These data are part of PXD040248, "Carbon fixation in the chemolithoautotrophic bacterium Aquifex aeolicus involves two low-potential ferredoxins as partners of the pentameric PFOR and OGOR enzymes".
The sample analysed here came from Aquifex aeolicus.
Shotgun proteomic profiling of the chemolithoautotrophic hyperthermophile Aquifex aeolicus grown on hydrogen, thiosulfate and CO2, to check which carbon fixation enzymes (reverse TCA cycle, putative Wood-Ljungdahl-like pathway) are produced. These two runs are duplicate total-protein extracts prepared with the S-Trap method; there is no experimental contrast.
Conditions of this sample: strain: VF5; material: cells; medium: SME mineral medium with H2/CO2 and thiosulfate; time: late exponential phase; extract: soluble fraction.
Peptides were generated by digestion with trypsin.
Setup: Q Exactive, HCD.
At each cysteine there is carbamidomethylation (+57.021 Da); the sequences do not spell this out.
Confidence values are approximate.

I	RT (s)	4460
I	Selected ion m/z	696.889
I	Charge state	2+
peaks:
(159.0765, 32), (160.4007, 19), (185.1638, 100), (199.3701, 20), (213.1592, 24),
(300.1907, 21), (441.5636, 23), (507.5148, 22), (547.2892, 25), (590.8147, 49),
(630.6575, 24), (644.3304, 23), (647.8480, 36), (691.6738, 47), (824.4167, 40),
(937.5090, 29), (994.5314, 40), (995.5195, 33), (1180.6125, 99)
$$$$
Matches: {"VISVGFKGDETLK": "90%"}
PTMs: none
Chemical formula: C63H105N15O20
Intensity explained: 58%
Backbone bonds with an ion: 4 of 12
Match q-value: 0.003
Order not shown by the fragments: V1-I2, F6-K13
Ion assignments: 937.5090 [y8], 994.5314 [y9], 547.2892 [y10^2], 1180.6125 [y11], 590.8147 [y11^2], 213.1592 [b2], 300.1907 [b3], 644.3304 [y6-18], 185.1638 [a2]